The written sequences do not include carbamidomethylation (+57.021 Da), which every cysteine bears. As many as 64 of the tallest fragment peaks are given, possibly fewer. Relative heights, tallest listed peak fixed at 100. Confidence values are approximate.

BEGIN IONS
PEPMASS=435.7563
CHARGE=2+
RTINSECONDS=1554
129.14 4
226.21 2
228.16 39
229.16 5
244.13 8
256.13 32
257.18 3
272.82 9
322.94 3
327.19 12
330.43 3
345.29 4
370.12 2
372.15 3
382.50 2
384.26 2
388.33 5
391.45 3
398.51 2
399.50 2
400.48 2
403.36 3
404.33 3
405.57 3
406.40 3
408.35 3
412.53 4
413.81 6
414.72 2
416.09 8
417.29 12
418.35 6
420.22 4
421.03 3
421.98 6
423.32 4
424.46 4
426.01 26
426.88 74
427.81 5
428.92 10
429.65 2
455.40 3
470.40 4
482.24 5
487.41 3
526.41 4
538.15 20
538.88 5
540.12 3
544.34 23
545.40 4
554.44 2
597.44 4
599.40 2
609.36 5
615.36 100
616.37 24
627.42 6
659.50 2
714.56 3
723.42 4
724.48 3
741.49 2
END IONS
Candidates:
- K(fo)VAGAATPK (50%)
- (fo)-KVAGAATPK (35%)
The site of the modification is ambiguous.
Taxon: Homo sapiens
Measured neutral mass: 869.498 Da
Marked peaks for the leading candidate: 228.16 is a2 | 244.13 is y2 | 256.13 is b2 | 272.82 is y6 2+ | 327.19 is b3 | 345.29 is y3 | 384.26 is b4 | 416.09 is y4 | 426.88 is p-H2O 2+ | 455.40 is b5 | 544.34 is y6 | 545.40 is y6 isotope | 609.36 is b7-H2O | 615.36 is y7 | 616.37 is y7 isotope | 627.42 is b7

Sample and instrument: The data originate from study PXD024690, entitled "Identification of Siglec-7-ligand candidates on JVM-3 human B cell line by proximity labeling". Sample origin: Homo sapiens. Protease: trypsin. Fragmentation: CID; instrument: LTQ Orbitrap Elite. Fragment masses are of low resolution, good to about 0.5 m/z.